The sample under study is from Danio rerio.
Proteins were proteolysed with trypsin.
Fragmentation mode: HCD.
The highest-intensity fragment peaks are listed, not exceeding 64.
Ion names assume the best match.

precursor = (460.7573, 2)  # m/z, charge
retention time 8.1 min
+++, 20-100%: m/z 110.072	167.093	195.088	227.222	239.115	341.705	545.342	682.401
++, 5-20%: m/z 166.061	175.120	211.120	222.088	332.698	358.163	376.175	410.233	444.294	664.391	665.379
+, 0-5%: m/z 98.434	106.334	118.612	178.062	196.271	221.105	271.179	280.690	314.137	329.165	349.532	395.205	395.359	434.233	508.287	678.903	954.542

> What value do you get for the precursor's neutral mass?
Computed: 919.500 Da. Method: (m/z − 1.00728) × 2.

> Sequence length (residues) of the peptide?
A total of 8 residues.

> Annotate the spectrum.
175.120 y1
444.294 y4
545.342 y5
682.401 y6
341.705 y6^2+
410.233 y7^2+
239.115 b2
376.175 b3
271.179 y2-17
664.391 y6-18
665.379 y6-17
332.698 y6-18^2+
221.105 b2-18
358.163 b3-18
211.120 a2
395.205 internal HTGV
110.072 H immonium

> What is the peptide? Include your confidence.
THHTGVIR, probability 0.99

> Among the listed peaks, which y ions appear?
y1, y4, y5, y6 and y7.

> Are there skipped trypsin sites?
Zero.

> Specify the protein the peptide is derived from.
Iron-sulfur cluster assembly factor IBA57, mitochondrial (iba57, B8JMH0), residues 267 to 274.